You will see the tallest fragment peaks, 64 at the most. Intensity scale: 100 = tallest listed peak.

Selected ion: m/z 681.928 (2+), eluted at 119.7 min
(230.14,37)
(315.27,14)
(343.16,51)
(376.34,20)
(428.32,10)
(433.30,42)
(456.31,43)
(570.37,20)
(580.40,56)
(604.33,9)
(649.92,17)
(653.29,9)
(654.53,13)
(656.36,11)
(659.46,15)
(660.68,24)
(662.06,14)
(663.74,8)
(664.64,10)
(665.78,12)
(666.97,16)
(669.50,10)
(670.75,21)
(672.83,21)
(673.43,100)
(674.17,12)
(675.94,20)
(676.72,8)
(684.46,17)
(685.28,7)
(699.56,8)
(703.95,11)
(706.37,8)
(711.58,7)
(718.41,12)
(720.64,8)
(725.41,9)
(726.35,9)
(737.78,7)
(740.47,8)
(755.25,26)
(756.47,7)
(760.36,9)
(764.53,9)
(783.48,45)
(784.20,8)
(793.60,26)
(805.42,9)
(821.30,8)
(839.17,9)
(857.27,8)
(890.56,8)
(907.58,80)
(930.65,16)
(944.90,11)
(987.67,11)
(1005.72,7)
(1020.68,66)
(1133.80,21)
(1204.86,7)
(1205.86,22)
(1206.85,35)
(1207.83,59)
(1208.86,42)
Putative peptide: (tmt)-LINNVFGK(tmt), probability 99%
Molecular formula: C58[13C]8H109N13[15N]2O15
Calculated monoisotopic mass: 1361.8437 Da
Intensity explained: 42%
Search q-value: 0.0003
Protein's organism: Homo sapiens
Order not shown by the fragments: none
Fragment ions: 315.27 a1, 343.16 b1, 376.34 y1, 428.32 a2, 433.30 y2, 456.31 b2, 570.37 b3, 580.40 y3, 672.83 precursor-H2O++, 684.46 b4, 685.28 b4 M+1, 783.48 b5, 793.60 y5, 890.56 y6-NH3, 907.58 y6, 930.65 b6, 987.67 b7, 1020.68 y7

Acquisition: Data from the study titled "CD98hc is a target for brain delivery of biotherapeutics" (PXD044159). Derived from Homo sapiens. Protein cleavage by trypsin. Instrument: Orbitrap Fusion; fragmentation: CID. Low-resolution MS/MS; allow 0.5 m/z on fragment masses.